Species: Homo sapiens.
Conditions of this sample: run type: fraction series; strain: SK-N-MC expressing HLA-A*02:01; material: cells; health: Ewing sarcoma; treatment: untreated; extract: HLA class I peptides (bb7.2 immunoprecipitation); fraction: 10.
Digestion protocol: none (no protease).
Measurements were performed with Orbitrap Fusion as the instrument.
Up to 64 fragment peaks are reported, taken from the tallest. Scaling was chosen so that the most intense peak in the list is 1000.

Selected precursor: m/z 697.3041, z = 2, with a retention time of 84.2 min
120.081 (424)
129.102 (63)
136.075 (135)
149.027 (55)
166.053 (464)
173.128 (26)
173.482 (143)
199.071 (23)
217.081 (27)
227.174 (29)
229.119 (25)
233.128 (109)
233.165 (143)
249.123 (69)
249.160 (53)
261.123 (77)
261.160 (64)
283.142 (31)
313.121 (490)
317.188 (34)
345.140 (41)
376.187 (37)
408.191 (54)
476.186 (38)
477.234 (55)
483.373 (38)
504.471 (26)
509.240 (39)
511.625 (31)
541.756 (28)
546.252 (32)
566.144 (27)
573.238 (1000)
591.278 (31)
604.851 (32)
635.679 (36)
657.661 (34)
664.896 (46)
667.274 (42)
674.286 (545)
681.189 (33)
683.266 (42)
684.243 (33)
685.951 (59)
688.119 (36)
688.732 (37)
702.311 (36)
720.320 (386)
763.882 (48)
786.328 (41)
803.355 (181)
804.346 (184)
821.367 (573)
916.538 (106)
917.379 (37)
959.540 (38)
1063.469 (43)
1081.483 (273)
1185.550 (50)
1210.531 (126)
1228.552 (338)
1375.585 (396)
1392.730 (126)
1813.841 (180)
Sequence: FLDTNETPYFM(ox), 0.99
Modified residues: oxidation on M11
Molecular formula: C64H88N12O21S
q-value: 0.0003
Species: Homo sapiens
Observed mass: 1392.594 Da
Interpreted peaks:
166.053 → y1
313.121 → y2
476.186 → y3
573.238 → y4
674.286 → y5
917.379 → y7
261.160 → b2
376.187 → b3
477.234 → b4
591.278 → b5
720.320 → b6
821.367 → b7
1081.483 → b9
1228.552 → b10
249.123 → y2-CH4SO
509.240 → y4-CH4SO
702.311 → b6-H2O
803.355 → b7-H2O
804.346 → b7-NH3
1063.469 → b9-H2O
1210.531 → b10-H2O
233.165 → a2
199.071 → internal-DT-H2O
217.081 → internal-DT
229.119 → internal-LD
233.128 → internal-PY-CO
261.123 → internal-PY
345.140 → internal-TNE
408.191 → internal-PYF
120.081 → immonium F
136.075 → immonium Y